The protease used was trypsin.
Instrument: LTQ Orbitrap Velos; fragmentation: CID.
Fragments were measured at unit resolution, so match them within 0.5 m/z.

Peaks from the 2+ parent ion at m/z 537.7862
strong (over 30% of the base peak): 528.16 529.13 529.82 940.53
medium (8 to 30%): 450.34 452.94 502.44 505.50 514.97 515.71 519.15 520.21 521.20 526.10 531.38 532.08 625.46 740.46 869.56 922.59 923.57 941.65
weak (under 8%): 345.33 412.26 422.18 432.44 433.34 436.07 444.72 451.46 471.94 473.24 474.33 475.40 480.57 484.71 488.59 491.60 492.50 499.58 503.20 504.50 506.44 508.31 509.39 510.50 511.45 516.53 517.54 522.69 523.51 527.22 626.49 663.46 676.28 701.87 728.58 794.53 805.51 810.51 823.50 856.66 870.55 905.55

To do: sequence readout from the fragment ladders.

Given a precursor m/z of 537.7862 and a charge of 2+, the neutral mass equals 1073.558 Da.

Here is the y series, read from the C-terminus and starting from water plus a proton (19.018):
y? 511.45: +492.43 = a stretch that the mass alone does not identify
y? 625.46: +114.01 = N
y? 740.46: +115.00 = D
y? 869.56: +129.10 = E
y? 940.53: +70.97 = A
MH+ exceeds the last y ion by 134.04, corresponding to a stretch that the mass alone does not identify

b series (read from the N-terminus; start 1.007, a proton):
b? 450.34: +449.33 = a stretch that the mass alone does not identify
b? 663.46: +213.12 = a gap, perhaps G + R, or N + V
b? 823.50: +160.04 = C(+57.02)
b? 922.59: +99.09 = V
The whole peptide (MH+ - H2O) lies 133.96 above the last b ion, matching a stretch that the mass alone does not identify

Joining the ladders at b 663.46 and y 511.45: 99.34 = V

Combined: <gap 134.04>AEDNVC(+57.02)V<gap 133.96>. These steps give only the mass of each gap.

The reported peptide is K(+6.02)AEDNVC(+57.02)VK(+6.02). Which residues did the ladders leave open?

Gap 134.04 -> K(+6.02) (134.115)
Gap 133.96 -> K(+6.02) (134.115)
The whole peptide comes to 1073.558 Da, against 1073.558 measured.

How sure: firm
Annotated peaks: 511.45: y4 | 625.46: y5 | 740.46: y6 | 869.56: y7 | 940.53: y8 | 450.34: b4 | 663.46: b6 | 823.50: b7 | 922.59: b8 | 433.34: b4-NH3 | 805.51: b7-H2O | 905.55: b8-NH3 | 529.13: parent-H2O(2+) | 451.46: b4 iso1 | 626.49: y5 iso1 | 870.55: y7 iso1 | 941.65: y8 iso1